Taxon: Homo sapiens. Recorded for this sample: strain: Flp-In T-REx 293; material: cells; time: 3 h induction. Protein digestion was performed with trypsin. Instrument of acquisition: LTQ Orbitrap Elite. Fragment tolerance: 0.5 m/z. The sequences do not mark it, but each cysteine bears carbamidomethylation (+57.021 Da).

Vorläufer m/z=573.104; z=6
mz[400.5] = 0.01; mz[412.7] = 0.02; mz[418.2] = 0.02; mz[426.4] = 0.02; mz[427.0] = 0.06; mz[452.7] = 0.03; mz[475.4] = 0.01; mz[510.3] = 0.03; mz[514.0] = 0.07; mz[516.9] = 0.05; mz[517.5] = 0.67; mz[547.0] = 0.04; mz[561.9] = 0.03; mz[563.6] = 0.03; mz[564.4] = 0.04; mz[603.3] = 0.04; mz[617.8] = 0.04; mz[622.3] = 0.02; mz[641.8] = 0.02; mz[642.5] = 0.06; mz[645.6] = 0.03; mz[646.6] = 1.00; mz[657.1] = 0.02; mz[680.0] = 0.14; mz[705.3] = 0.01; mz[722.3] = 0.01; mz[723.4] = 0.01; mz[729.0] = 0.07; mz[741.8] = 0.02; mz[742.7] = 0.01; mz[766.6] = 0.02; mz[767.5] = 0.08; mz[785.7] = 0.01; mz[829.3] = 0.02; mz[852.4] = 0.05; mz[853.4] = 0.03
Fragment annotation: y(18)^3 (680.0); y(20)^3 +DF (767.5); b(7) (852.4); b(7) 13C (853.4)
Best candidate: LK[+4.0251]SEFNEPGEDFTEVHQNWNAHSSASEHAK[+4.0251]
Confidence in the match: probable
Lower-ranked matches: none found
Chemical formula: C148H205[2H]8N43O52; Protein match: H/ACA ribonucleoprotein complex non-core subunit NAF1 (NAF1, Q96HR8); Protein's organism: Homo sapiens; Measured neutral mass: 3432.580 Da; Order not shown by the fragments: L1-E7, P8-E10, D11-F12, T13-K30